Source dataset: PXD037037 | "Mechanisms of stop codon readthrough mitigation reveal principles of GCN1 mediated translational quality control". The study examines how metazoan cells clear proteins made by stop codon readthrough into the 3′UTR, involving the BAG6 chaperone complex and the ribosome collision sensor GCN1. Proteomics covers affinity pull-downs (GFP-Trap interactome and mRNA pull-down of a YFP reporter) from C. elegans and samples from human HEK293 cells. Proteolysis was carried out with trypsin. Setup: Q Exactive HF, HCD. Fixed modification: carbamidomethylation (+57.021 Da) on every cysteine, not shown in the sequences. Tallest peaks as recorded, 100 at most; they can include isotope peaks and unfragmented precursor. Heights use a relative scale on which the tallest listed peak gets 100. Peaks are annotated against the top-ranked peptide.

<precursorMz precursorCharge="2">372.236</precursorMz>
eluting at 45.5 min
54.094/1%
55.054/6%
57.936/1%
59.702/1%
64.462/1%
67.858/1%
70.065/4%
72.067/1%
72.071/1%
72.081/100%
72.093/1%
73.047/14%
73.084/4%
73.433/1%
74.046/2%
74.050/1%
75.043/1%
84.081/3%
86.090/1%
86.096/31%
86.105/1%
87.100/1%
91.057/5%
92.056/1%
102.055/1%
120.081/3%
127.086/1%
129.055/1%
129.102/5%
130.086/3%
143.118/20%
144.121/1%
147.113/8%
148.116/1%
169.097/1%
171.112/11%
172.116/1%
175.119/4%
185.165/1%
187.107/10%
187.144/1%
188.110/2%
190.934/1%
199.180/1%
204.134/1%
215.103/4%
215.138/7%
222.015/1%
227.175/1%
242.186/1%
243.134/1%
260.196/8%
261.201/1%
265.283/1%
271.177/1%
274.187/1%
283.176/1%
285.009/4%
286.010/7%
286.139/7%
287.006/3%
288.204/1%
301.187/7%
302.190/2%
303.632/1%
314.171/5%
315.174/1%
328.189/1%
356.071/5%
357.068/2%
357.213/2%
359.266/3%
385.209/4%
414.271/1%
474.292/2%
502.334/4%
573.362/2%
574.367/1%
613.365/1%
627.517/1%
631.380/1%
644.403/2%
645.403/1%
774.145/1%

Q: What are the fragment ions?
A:
| m/z | ion |
|---|---|
| 147.113 | y1 |
| 260.196 | y2 |
| 359.266 | y3 |
| 474.292 | y4 |
| 573.362 | y5 |
| 644.403 | y6 |
| 171.112 | b2 |
| 385.209 | b4 |
| 129.102 | y1-H2O |
| 130.086 | y1-NH3 |
| 143.118 | a2 |
| 242.186 | a3 |
| 357.213 | a4 |
| 187.107 | int(VD-CO) |
| 215.103 | int(VD) |
| 286.139 | int(AVD) |
| 314.171 | int(VDV) |
| 328.189 | int(DVL) |
| 72.081 | imm. V |
| 84.081 | imm. K-NH3 |
| 86.096 | imm. L/I |
| 73.084 | imm. V M+1 |
| 87.100 | imm. L/I M+1 |
| 144.121 | a2 M+1 |
| 148.116 | y1 M+1 |
| 172.116 | b2 M+1 |
| 188.110 | int(VD-CO) M+1 |
| 261.201 | y2 M+1 |
| 315.174 | int(VDV) M+1 |
| 574.367 | y5 M+1 |
| 645.403 | y6 M+1 |

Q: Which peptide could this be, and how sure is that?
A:
  VAVDVLK (prob. 0.98)

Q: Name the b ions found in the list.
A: b2 and b4.

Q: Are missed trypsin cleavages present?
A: No missed cleavages.